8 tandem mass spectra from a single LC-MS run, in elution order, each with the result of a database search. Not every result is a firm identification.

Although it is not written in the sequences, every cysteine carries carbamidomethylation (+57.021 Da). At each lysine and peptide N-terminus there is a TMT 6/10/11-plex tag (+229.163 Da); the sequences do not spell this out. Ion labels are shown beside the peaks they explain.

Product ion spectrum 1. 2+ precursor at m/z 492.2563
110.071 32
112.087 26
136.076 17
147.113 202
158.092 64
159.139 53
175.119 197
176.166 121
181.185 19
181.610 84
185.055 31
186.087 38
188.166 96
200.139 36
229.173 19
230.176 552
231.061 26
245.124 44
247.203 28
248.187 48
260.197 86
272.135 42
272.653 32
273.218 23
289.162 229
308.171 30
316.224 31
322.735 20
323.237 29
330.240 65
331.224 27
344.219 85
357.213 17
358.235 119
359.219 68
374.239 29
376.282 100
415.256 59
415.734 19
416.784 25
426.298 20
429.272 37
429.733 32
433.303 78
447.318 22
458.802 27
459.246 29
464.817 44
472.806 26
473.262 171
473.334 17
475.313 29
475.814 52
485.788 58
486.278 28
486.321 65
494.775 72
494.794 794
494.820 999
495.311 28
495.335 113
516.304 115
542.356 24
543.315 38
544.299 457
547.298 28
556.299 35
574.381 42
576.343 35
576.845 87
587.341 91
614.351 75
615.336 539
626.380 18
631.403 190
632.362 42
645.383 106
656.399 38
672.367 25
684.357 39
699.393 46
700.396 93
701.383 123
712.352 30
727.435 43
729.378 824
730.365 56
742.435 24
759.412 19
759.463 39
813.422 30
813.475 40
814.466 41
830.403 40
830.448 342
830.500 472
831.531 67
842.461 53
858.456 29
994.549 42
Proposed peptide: no reliable match
Neutral mass: 982.498 Da

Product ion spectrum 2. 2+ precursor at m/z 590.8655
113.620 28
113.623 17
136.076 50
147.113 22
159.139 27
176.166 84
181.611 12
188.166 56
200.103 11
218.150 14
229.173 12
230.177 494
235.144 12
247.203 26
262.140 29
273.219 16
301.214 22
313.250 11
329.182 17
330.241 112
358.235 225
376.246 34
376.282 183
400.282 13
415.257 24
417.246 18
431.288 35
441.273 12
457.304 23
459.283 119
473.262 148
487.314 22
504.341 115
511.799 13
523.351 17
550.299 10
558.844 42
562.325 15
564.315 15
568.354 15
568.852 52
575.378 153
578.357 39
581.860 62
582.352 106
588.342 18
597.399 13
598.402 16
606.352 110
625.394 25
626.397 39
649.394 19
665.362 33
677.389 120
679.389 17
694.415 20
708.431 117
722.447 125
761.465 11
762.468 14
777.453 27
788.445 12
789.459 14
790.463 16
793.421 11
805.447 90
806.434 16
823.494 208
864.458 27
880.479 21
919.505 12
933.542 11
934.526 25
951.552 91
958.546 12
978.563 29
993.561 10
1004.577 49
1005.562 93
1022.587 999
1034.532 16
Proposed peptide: not identified
Neutral mass: 1179.716 Da

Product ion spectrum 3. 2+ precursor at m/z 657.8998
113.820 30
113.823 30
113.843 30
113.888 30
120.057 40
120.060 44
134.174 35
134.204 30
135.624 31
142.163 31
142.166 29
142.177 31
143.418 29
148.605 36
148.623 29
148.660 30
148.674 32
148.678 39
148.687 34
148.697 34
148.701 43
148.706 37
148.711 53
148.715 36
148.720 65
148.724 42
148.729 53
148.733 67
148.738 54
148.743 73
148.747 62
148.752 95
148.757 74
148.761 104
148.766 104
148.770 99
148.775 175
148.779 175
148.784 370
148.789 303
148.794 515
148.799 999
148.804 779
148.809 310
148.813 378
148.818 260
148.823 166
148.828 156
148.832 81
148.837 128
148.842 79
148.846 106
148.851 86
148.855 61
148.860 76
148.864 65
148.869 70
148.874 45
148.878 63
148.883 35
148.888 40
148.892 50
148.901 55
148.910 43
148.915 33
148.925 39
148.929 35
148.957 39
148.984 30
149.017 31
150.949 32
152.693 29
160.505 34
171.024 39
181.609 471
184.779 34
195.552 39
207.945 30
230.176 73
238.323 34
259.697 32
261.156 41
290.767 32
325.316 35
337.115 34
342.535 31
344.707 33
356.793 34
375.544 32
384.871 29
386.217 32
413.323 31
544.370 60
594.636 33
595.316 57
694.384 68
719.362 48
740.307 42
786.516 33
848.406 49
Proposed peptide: none found
Neutral mass: 1313.785 Da

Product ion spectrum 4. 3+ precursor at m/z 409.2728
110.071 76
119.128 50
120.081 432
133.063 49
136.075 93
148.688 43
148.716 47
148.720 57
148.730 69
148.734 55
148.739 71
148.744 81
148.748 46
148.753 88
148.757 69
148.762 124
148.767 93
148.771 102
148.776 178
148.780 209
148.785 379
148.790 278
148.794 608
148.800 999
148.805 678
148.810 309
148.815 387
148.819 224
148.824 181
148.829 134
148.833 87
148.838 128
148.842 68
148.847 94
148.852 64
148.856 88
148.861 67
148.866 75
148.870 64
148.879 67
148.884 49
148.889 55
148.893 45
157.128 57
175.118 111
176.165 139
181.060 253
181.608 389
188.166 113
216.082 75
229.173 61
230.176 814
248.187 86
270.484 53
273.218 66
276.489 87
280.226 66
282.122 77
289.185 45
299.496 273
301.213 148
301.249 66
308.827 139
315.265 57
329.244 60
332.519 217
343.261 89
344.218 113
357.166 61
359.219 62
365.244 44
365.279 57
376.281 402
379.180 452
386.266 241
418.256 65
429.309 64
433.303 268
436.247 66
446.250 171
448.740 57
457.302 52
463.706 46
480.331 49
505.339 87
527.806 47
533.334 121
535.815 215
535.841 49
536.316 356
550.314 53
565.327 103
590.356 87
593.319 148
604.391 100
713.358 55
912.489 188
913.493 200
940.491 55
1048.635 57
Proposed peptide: no reliable match
Neutral mass: 1224.797 Da

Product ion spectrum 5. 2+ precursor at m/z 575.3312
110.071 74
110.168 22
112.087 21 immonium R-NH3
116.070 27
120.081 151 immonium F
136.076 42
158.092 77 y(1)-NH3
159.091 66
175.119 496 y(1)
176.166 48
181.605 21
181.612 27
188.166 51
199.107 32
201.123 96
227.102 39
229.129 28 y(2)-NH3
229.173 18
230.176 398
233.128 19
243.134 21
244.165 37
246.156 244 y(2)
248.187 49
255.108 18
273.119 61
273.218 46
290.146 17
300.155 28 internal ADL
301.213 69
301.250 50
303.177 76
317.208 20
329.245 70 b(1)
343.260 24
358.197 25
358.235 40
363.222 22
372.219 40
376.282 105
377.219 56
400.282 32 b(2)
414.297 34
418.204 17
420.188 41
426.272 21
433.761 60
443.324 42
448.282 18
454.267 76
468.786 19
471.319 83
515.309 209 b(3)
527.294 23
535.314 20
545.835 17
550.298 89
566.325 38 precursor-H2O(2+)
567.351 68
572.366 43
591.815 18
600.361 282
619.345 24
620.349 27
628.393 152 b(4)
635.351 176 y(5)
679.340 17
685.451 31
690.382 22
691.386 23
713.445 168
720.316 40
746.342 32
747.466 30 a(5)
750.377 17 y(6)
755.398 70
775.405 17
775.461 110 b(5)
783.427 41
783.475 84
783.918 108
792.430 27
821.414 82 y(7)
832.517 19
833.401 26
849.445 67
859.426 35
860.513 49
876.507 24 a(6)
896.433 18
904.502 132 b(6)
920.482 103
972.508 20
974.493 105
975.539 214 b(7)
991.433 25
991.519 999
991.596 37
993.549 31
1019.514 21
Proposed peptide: VADLFEAR - 98%
PTMs: only the fixed ones; Calculated monoisotopic mass: 1148.6393 Da; Backbone bonds with an ion: 7 of 7; Organism: Escherichia coli; Neutral mass: 1148.648 Da; Residues whose order the peaks leave open: none

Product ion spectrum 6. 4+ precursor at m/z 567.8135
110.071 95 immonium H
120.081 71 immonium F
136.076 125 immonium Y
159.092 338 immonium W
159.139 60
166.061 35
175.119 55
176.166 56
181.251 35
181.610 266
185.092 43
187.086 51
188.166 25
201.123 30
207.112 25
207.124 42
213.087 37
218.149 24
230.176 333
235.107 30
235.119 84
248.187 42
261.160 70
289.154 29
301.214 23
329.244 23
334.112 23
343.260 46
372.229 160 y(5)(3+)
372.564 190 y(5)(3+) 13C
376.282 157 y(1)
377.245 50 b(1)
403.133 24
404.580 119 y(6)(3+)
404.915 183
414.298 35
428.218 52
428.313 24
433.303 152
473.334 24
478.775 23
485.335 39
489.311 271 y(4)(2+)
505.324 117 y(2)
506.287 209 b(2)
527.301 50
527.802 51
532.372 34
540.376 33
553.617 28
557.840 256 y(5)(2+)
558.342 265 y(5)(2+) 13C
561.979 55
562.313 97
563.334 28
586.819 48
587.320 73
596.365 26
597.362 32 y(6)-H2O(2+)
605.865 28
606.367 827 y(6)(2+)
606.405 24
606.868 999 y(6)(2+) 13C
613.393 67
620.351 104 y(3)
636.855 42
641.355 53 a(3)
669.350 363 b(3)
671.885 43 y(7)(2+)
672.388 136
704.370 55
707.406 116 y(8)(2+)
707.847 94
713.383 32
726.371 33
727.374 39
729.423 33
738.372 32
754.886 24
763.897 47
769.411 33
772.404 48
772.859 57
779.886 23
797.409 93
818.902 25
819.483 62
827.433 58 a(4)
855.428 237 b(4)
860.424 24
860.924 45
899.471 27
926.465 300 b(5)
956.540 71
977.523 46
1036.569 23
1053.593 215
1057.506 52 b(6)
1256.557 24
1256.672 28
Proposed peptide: FEYWAMPHKDEK - 99%
PTMs: only the fixed ones; Calculated monoisotopic mass: 2267.2017 Da; Backbone bonds with an ion: 11 of 11; Organism: Escherichia coli; Neutral mass: 2267.225 Da; Residues whose order the peaks leave open: none

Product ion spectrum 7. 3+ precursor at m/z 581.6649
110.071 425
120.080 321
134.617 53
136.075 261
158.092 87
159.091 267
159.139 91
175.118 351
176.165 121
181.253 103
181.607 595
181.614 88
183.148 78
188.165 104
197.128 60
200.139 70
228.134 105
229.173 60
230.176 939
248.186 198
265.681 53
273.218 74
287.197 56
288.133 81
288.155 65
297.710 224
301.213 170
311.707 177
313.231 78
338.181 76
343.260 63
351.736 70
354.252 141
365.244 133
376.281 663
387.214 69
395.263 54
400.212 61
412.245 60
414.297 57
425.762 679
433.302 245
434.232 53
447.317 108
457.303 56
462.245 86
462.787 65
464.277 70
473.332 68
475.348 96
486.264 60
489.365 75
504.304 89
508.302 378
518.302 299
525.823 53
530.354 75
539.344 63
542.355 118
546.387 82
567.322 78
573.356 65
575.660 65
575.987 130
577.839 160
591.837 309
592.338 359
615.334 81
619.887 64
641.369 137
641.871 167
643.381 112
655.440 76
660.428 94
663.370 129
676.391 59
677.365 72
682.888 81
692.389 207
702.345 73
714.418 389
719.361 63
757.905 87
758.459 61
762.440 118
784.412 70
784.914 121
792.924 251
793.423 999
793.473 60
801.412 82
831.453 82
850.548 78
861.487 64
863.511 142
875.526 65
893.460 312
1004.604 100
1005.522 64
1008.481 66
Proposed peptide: unassigned
Neutral mass: 1741.973 Da

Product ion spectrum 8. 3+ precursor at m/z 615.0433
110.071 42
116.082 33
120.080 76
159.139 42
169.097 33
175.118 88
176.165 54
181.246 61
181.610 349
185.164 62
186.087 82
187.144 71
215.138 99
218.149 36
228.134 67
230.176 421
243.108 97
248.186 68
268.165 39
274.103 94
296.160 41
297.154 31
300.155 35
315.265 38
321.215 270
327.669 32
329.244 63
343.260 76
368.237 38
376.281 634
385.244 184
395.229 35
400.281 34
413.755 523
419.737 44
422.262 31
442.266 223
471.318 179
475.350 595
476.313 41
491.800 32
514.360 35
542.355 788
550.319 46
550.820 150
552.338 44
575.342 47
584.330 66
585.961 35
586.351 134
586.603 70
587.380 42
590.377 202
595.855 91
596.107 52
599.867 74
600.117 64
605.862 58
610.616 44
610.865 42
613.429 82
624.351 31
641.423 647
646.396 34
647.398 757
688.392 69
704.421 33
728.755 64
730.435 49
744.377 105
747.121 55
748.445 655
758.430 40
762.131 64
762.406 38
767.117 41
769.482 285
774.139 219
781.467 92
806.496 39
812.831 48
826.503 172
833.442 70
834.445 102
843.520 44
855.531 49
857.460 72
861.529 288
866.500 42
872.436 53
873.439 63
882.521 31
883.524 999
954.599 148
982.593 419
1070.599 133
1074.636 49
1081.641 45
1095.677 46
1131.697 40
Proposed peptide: unknown
Neutral mass: 1842.108 Da

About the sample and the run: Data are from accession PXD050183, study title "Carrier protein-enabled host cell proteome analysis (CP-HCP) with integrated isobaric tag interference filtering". The biological material was derived from Escherichia coli. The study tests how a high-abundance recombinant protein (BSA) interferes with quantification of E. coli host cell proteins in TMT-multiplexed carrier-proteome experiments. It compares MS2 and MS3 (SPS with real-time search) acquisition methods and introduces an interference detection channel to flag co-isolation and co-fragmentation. Sample details: strain: DH5-alpha; material: cell lysate digest; medium: LB broth. Enzymatic digestion was performed using trypsin. Fragment spectra were generated by HCD and measured on Orbitrap Fusion.